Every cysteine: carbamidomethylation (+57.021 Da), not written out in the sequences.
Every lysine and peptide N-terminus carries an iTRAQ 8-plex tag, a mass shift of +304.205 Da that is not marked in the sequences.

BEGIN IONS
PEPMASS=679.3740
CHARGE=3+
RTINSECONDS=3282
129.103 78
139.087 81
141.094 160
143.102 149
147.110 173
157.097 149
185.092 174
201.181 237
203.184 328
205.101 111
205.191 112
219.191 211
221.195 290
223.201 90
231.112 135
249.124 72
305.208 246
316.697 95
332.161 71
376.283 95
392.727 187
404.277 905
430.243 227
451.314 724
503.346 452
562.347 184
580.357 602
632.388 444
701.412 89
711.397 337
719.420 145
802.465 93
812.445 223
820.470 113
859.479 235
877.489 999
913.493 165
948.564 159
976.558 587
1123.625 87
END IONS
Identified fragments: 129.10 int. GV-CO, 157.10 int. GV, 231.11 int. FT-H2O, 249.12 int. FT, 376.28 a1, 404.28 b1, 451.31 y1, 503.35 b2, 562.35 y2-H2O, 580.36 y2, 632.39 b3, 701.41 b4-H2O, 711.40 y3, 719.42 b4, 802.47 b5-H2O, 812.45 y4, 820.47 b5, 859.48 b6-H2O, 877.49 b6, 913.49 y5, 948.56 a7, 976.56 b7, 1123.63 b8
Suggested sequence: VVESTGVFTTMEK
Confidence: high, 99%
Modifications: only the fixed ones
Monoisotopic mass: 2035.1121 Da
Bonds covered: 12 of 12
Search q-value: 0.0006
Neutral mass: 2035.100 Da
Specificity: one end was not made by the enzyme
Residues the ladder does not order: none

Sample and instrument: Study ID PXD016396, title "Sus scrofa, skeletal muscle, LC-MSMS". The material is from Sus scrofa domesticus. Weaned piglets were fed a control diet (1.31% lysine), a lysine-deficient diet (0.83%), or a lysine-deficient diet followed by rescue with the control level, to test whether satellite cells and the mTORC1 pathway mediate lysine-driven muscle growth. Longissimus dorsi muscle from day 28 was analysed by 8-plex iTRAQ proteomics, with the three diet groups multiplexed in each run. Sample conditions: run type: fraction series; strain: Duroc x Landrace x Large White crossbred; material: longissimus dorsi skeletal muscle; multiplexed diets: control (1.31% lysine), lysine deficiency (0.83% lysine), lysine rescue, pooled reference; fraction: 14. Digested with trypsin. The instrument was Orbitrap Fusion, and the fragmentation method was HCD.